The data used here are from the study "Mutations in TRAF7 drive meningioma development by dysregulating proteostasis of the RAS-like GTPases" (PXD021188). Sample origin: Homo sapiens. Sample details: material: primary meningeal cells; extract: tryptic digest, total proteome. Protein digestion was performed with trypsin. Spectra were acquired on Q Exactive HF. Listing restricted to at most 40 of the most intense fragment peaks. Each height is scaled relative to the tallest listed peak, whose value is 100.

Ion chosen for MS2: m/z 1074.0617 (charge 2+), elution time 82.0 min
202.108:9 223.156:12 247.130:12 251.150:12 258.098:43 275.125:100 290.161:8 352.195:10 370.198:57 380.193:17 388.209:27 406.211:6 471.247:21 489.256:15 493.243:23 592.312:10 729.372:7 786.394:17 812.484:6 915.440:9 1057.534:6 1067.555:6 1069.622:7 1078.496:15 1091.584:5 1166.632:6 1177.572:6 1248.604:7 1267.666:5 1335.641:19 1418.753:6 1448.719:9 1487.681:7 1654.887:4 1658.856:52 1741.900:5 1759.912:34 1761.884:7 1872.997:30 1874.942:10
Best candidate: HHITPLLSAVYEGHVSC[Carbamidomethyl]VK
Conf.: 0.99
Precursor error: +4.4 ppm
Explained intensity: 81%
Protein: Myotrophin (MTPN, P58546)
Residues the ladder does not order: P5-L6, C17-K19
Matched peaks: y3 406.21, y4 493.24, y5 592.31, y6 729.37, y7 786.39, y8 915.44, y9 1078.50, y10 1177.57, y11 1248.60, y12 1335.64, y13 1448.72, y15 1658.86, y16 1759.91, y17 1873.00, b2 275.13, b3 388.21, b4 489.26, b7 812.48, b10 1069.62, b13 1418.75, b15 1654.89, b16 1741.90, b3-H2O 370.20, b4-H2O 471.25, a2 247.13, HI-CO internal 223.16, HI internal 251.15, HIT internal 352.20